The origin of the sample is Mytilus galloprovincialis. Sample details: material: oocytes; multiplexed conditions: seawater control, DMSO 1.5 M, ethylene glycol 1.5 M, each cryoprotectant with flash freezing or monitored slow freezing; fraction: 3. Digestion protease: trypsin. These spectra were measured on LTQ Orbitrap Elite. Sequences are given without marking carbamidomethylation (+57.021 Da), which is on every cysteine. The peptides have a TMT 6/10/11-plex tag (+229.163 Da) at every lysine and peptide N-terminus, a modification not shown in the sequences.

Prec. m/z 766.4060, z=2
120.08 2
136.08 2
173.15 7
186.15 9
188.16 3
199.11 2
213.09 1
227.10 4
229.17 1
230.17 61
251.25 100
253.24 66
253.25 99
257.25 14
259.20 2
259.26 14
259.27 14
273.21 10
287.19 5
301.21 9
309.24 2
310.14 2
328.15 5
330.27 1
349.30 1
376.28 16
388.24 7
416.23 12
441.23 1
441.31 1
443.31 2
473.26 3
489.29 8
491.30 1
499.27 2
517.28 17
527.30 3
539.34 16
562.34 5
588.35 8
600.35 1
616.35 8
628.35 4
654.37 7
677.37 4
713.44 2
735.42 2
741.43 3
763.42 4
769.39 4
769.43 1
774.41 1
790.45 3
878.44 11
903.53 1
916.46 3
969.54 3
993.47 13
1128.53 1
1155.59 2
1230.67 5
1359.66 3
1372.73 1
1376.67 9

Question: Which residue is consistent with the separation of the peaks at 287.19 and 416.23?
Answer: The interval measures 129.04 and matches glutamate (E), residue mass 129.04.

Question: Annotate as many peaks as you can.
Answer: whole tag (230.17); b_3 (517.28); y_1 (376.28); y_2 (539.34); b_7 (993.47); b_2 (416.23); b_6 (878.44); b_4 (616.35); a_4 (588.35); a_3 (489.29); a_2 (388.24); y_3 (654.37); b_1 (287.19); y_4 (769.39); b_5 (763.42); y_5 (916.46); Y immonium (136.08); a_1 (259.20); F immonium (120.08); a_5 (735.42); b_3-H2O (499.27)

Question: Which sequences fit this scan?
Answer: GETVFN(deam)DYK
Posterior probability: 99%
Alternative assignments: -